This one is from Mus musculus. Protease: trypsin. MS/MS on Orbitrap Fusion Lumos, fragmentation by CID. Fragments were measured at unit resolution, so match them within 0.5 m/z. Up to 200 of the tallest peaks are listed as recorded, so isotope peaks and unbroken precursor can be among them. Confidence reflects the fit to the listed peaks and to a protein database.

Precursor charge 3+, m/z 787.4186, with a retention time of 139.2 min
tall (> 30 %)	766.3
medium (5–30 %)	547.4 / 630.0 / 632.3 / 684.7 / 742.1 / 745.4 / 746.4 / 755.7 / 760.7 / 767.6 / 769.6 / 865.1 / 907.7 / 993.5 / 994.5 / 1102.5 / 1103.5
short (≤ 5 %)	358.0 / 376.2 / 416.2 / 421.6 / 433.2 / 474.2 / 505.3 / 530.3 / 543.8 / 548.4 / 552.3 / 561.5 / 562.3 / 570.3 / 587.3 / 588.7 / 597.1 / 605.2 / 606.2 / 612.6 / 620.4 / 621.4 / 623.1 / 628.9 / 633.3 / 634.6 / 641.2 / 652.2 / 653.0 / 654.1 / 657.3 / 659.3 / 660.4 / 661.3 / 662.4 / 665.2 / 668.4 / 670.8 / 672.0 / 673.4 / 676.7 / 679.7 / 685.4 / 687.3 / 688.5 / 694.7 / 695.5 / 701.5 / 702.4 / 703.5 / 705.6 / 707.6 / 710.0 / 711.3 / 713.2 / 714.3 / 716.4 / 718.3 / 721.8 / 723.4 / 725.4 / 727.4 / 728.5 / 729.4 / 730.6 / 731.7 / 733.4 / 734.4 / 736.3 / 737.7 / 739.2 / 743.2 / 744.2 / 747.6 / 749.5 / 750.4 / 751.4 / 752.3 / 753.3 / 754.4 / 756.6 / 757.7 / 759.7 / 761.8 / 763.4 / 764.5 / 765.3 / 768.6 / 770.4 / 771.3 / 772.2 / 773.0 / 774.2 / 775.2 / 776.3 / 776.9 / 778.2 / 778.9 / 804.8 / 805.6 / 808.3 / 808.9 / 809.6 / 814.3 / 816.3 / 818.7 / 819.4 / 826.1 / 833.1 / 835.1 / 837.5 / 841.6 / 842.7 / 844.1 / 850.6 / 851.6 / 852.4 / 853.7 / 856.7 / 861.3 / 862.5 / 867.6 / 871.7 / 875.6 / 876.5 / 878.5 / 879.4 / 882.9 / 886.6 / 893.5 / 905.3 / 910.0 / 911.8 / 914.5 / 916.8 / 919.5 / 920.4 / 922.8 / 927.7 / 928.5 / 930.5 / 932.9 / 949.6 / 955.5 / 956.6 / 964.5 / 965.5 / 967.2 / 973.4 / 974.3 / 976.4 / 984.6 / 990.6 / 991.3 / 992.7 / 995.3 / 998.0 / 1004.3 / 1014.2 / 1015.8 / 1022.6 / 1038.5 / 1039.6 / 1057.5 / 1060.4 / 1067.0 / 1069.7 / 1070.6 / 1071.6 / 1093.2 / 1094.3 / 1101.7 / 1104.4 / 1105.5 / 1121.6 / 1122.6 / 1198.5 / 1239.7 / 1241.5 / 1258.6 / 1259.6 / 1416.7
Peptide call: (tmt)-SVSELPIM(ox)HQDW(diox)LNGK(tmt)
Conf.: 90%
Not ruled out: none close
Mods: a TMT 6/10/11-plex tag on the N-terminus, oxidation on M8, dioxidation on W12 and a TMT 6/10/11-plex tag on K16
Elemental formula: C98[13C]8H168N24[15N]2O32S
Precursor mass error: +3.9 ppm
Intensity explained: 18%
Bonds covered: 11 of 15
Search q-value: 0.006
Residues whose order the peaks leave open: S1-E4, P6-I7
Explained peaks: y1 = 376.2; y2 = 433.2; y3 = 547.4; y4 = 660.4; y5 = 878.5; y6 = 993.5; y7 = 1121.6; y8++ = 630.0; y9++ = 703.5; y12++ = 865.1; b4 = 632.3; b5 = 745.4; b7 = 955.5; b8 = 1102.5; b11++ = 742.1; y3 iso1 = 548.4; b4 iso1 = 633.3; y4 iso1 = 661.3; y5 iso1 = 879.4; y6 iso1 = 994.5; y7 iso1 = 1122.6